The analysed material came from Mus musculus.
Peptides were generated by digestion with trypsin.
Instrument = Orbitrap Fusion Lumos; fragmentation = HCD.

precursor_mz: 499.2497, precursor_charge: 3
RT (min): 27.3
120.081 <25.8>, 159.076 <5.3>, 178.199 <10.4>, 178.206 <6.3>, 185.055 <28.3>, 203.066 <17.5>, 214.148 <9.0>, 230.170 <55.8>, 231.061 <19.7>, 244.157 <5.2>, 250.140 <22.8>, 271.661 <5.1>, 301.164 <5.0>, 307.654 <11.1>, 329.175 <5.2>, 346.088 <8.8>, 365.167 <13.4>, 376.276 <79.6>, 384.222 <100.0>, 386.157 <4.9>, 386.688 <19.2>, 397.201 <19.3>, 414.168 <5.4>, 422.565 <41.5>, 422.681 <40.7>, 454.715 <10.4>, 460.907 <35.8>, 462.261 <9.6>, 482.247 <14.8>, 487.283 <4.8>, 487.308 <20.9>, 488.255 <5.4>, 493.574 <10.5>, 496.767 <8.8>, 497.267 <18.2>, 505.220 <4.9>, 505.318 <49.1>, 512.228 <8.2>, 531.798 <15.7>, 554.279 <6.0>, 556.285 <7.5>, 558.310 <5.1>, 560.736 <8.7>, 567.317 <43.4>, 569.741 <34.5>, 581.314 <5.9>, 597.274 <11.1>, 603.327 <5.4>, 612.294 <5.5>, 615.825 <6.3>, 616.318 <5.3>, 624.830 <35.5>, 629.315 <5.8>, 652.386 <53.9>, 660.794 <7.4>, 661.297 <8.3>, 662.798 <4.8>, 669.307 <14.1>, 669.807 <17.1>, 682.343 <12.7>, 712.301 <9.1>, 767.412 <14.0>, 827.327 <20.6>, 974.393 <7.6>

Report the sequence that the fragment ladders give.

Neutral mass 1494.727 Da (precursor m/z 499.2497, 3+).

For the y series, read from the C-terminus and start from water plus a proton (19.018):
y1 376.276: +357.258 = K(+229.16)
y2 505.318: +129.042 = E
y3 652.386: +147.068 = F
y4 767.412: +115.026 = D
Going from the last y ion to the whole peptide (MH+): 728.32 = residues not identified by this step

b ions: N-terminus first, starting mass one proton (1.007):
b2 231.061: +230.054 = a mass that would fit D + D
b3 346.088: +115.027 = D

Between the cleavages of b 346.088 and y 767.412, by the precursor mass: 383.24 = residues not identified by this step

What the steps support is [230.054 Da]D[383.24 Da]DFEK(+229.16); they leave the rest open.

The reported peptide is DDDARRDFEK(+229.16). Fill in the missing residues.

DD accounts for the 230.054 gap (calc. 230.054).
ARR accounts for the 383.24 gap (calc. 383.239).
Whole peptide: calculated 1494.727 Da, measured 1494.727.

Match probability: 0.99
What each peak is: {"120.081": "imm F", "203.066": "a2", "230.170": "intact tag", "231.061": "b2", "244.157": "y2-H2O²⁺", "346.088": "b3", "365.167": "b6²⁺", "376.276": "y1", "384.222": "y7³⁺", "414.168": "b7-NH3²⁺", "422.565": "y8³⁺", "422.681": "b7²⁺", "460.907": "y9³⁺", "462.261": "y5²⁺", "487.308": "y2-H2O", "493.574": "precursor-NH3³⁺", "505.318": "y2", "531.798": "y6-NH3²⁺", "560.736": "b9²⁺", "567.317": "y7-NH3²⁺", "624.830": "y8-NH3²⁺", "652.386": "y3", "682.343": "y9-NH3²⁺", "712.301": "b6-NH3", "767.412": "y4", "827.327": "b7-NH3", "974.393": "b8-NH3"}